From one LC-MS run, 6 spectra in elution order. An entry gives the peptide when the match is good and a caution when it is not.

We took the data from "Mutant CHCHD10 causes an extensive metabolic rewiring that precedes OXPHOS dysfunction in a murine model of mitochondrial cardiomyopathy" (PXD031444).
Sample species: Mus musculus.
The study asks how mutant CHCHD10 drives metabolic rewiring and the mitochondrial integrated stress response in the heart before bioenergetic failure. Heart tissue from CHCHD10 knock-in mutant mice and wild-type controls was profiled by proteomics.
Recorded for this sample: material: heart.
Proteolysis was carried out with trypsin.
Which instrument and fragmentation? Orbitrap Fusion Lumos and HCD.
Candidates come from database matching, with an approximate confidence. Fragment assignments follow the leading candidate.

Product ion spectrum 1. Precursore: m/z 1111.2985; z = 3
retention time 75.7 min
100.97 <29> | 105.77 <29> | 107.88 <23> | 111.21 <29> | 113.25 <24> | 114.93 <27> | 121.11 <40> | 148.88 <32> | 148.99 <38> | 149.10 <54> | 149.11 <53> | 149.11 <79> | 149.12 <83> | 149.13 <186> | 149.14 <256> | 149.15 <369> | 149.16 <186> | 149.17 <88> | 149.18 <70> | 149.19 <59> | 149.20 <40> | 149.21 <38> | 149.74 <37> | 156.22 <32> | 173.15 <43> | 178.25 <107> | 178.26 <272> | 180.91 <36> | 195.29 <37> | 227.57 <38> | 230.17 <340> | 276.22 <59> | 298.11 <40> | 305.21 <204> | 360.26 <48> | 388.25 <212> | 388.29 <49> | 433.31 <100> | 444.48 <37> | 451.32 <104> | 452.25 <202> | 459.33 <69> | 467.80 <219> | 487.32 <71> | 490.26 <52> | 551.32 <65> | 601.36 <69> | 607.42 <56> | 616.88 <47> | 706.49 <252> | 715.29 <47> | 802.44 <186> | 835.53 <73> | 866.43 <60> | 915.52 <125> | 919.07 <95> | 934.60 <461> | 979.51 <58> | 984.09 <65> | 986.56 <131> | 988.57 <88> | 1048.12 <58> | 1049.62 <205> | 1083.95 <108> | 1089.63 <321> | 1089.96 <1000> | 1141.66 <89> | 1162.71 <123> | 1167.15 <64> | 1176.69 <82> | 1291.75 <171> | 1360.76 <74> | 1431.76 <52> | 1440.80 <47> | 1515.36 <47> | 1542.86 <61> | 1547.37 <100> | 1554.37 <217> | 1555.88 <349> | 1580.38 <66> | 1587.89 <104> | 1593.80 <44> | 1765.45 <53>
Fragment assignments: y1 = 451.32 | y2 = 607.42 | y3 = 706.49 | y4 = 835.53 | y5 = 934.60 | y5++ = 467.80 | y6 = 1049.62 | y7 = 1162.71 | y8 = 1291.75 | y10++ = 919.07 | y12++ = 1048.12 | y15++ = 1176.69 | b1 = 452.25 | b2 = 551.32 | b5 = 866.43 | b6 = 979.51 | b20++ = 1440.80 | y1-H2O = 433.31 | b2-CH4SO = 487.32 | b3-CH4SO = 601.36 | b5-CH4SO = 802.44 | b6-CH4SO = 915.52 | b7-CH4SO = 986.56 | precursor-CH4SO+++ = 1089.63 | tag ion = 305.21 | precursor-CH4SO+++ 13C = 1089.96
Proposed sequence: [TMTpro]-M[Oxidation]VNSNLASVEELK[TMTpro]EIDVEVRK[TMTpro] selected as M+1
Posterior probability: 99%
Chemical formula: C126[13C]21H251N31[15N]6O46S | Cleavages seen: 14 of 20 | From protein: Pyruvate dehydrogenase E1 component subunit alpha, somatic form, mitochondrial (Pdha1, P35486) | Measured neutral mass: 3330.874 Da (M+1 peak)

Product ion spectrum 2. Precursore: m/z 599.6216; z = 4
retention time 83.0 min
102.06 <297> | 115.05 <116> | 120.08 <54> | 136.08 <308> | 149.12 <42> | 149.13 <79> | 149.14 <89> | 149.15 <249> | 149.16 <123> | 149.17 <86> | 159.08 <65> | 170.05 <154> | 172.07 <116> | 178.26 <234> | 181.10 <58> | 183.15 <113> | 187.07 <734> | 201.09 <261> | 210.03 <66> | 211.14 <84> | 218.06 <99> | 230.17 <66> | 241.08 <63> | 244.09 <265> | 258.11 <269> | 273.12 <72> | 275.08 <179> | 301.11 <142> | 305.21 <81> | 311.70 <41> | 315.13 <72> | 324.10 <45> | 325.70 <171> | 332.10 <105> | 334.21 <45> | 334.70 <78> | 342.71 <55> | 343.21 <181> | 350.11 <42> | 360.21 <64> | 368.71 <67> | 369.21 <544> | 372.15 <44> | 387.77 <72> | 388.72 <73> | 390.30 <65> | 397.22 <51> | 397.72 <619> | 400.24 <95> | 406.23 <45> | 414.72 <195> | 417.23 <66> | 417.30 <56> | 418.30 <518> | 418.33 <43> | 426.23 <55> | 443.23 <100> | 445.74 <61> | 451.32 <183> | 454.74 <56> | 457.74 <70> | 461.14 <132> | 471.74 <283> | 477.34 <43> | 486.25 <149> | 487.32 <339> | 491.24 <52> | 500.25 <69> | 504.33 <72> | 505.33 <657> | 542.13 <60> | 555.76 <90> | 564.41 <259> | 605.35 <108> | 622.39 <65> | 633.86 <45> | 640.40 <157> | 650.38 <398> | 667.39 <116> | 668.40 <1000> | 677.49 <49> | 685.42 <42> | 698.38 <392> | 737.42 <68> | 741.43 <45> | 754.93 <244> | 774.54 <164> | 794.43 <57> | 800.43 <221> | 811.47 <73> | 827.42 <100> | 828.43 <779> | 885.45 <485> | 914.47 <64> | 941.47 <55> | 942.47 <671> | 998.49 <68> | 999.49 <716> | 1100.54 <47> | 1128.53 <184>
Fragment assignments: y1 = 451.32 | y2 = 564.41 | y3 = 677.49 | y4 = 774.54 | y4++ = 387.77 | b5++ = 605.35 | b6++ = 633.86 | b7++ = 698.38 | b8++ = 754.93 | b9++ = 811.47 | immonium E = 102.06 | tag ion = 305.21
Proposed sequence: [TMTpro]-ELK[TMTpro]DN[Deamidated]GELLPILK[TMTpro]
Posterior probability: 85%
Chemical formula: C91[13C]21H190N18[15N]6O31 | Cleavages seen: 8 of 12 | From protein: Glutaredoxin-3 (Glrx3, Q9CQM9) | Measured neutral mass: 2394.457 Da

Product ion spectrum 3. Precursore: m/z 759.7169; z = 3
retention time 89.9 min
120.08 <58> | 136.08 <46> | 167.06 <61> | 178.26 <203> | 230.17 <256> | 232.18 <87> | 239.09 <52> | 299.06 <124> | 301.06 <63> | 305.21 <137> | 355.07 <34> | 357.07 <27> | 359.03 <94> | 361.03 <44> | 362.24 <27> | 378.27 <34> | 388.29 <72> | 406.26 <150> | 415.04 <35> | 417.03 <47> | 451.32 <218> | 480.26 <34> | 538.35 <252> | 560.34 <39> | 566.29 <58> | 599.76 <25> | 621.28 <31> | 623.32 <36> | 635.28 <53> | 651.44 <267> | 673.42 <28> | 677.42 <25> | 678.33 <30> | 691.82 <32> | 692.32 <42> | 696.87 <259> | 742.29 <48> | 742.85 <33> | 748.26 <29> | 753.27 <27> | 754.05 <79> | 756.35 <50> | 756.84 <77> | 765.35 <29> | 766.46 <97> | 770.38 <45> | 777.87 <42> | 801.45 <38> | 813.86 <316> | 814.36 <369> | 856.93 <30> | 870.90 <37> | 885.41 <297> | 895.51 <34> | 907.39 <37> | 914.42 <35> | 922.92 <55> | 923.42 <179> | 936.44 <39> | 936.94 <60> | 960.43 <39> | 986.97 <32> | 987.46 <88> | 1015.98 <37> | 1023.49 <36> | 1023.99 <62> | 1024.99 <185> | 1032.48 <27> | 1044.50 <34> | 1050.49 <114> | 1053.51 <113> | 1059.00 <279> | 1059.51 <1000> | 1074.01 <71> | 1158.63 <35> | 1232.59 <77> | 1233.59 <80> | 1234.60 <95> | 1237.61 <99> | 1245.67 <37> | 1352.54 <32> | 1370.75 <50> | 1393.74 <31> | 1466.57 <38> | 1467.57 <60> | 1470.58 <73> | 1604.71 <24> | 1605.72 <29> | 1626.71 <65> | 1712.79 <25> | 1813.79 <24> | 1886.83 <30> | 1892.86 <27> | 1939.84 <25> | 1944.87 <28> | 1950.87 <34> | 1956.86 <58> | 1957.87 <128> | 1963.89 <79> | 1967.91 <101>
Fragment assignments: y1 = 451.32 | y2 = 538.35 | y3 = 651.44 | y4 = 766.46 | y8 = 1158.63 | y9 = 1245.67 | y10++ = 696.87 | y14++ = 936.44 | b1 = 406.26 | b2 = 566.29 | b3 = 623.32 | b4 = 770.38 | b5 = 885.41 | b6 = 1032.48 | b12 = 1626.71 | a1 = 378.27 | precursor-NH3+++ = 754.05 | immonium F = 120.08 | tag ion = 305.21 | y14++ 13C = 936.94
Proposed sequence: [TMTpro]-TC[Carbamidomethyl]GFDFSGALEDISK[TMTpro] with a sodium ion in place of a proton (+21.982 Da); the site is not settled
Posterior probability: 90%
From protein: Aspartate aminotransferase, mitochondrial (Got2, P05202) | Measured neutral mass: 2276.129 Da

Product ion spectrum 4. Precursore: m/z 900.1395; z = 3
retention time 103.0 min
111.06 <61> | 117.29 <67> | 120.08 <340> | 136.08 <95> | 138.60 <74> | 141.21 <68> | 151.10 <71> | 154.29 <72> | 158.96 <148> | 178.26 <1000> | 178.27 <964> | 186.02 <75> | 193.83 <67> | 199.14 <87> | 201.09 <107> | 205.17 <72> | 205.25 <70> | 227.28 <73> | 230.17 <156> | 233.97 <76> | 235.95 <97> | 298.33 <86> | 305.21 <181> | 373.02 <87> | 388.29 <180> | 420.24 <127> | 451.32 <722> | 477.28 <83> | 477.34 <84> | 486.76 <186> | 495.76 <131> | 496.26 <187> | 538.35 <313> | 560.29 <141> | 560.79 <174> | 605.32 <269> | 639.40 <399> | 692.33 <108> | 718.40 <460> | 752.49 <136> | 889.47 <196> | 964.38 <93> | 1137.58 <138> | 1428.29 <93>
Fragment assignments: y1 = 451.32 | y2 = 538.35 | y3 = 639.40 | y4 = 752.49 | b1 = 420.24 | b3 = 605.32 | b4 = 718.40 | b6 = 889.47 | b8 = 1137.58 | immonium F = 120.08 | tag ion = 305.21
Proposed sequence: [TMTpro]-DNAIGNTFFDAGAAEFLTSK[TMTpro] selected as M+1
Posterior probability: 90%
Chemical formula: C109[13C]14H187N25[15N]4O38 | Cleavages seen: 9 of 19 | From protein: Pyridine nucleotide-disulfide oxidoreductase domain-containing protein 1 (Pyroxd1, Q3TMV7) | Measured neutral mass: 2697.397 Da (M+1 peak)

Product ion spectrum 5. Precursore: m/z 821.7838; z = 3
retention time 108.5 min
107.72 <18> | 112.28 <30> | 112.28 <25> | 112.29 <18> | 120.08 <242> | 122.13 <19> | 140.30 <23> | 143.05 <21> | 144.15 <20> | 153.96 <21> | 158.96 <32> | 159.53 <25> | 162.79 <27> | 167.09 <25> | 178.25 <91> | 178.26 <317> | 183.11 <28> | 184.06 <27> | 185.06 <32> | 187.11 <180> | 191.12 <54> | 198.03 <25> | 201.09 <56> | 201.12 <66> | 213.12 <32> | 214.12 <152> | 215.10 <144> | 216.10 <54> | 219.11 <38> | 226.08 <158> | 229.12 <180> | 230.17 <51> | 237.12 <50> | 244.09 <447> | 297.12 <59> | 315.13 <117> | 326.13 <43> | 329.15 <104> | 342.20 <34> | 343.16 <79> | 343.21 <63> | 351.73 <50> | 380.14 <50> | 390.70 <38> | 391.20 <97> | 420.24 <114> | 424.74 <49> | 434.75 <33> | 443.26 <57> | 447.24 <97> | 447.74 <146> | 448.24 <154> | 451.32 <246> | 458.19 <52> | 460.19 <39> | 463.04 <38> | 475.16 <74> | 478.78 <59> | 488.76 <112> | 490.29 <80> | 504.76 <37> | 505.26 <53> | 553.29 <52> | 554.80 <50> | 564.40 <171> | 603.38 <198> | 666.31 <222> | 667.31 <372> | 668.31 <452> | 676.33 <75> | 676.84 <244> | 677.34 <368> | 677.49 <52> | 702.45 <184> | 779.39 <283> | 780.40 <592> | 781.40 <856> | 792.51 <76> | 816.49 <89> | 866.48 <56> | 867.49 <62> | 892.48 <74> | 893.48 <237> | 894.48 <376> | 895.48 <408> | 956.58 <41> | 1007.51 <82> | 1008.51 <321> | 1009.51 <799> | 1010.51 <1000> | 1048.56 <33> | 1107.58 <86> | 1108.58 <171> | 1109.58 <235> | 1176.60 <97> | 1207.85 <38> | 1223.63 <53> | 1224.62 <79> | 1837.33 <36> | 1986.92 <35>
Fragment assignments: y1 = 451.32 | y2 = 564.40 | y3 = 677.49 | y4 = 792.51 | b2 = 490.29 | b3 = 603.38 | b4 = 702.45 | b5 = 816.49 | b8 = 1176.60
Proposed sequence: [TMTpro]-NAIVNC[Carbamidomethyl]AEMVTYDIIK[TMTpro] selected as M+1
Posterior probability: 90%
Chemical formula: C96[13C]14H182N22[15N]4O32S2 | Cleavages seen: 9 of 15 | From protein: Putative mitochondrial transporter UCP3 (Ucp3, P56501) | Measured neutral mass: 2462.330 Da (M+1 peak)

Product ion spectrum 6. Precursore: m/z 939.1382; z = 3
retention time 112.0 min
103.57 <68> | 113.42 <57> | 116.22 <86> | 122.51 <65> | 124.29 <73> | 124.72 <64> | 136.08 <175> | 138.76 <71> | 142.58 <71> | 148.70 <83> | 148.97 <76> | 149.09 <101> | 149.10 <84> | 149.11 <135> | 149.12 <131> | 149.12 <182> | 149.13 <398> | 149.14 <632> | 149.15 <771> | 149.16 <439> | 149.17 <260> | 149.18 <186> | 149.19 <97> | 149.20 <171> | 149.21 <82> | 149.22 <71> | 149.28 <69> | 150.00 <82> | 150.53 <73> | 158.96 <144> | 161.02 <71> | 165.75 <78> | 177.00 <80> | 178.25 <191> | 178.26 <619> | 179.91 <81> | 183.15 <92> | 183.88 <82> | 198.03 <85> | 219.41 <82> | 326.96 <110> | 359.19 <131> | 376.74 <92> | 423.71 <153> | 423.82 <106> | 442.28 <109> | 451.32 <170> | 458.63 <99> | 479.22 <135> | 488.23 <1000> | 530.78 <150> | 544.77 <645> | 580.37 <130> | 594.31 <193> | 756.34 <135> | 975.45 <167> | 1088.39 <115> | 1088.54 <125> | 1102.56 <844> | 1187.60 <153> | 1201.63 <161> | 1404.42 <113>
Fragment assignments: y9 = 1102.56 | y10 = 1201.63 | b1 = 442.28 | b3++ = 359.19 | b4++ = 423.71 | b5 = 975.45 | b5++ = 488.23 | b6 = 1088.54 | b6++ = 544.77 | b7 = 1187.60 | b7++ = 594.31 | b5-H2O++ = 479.22 | immonium Y = 136.08
Proposed sequence: [TMTpro]-HGW[Dioxidation]EELVYYTVPLIQEMESR
Posterior probability: 40%
Measured neutral mass: 2814.393 Da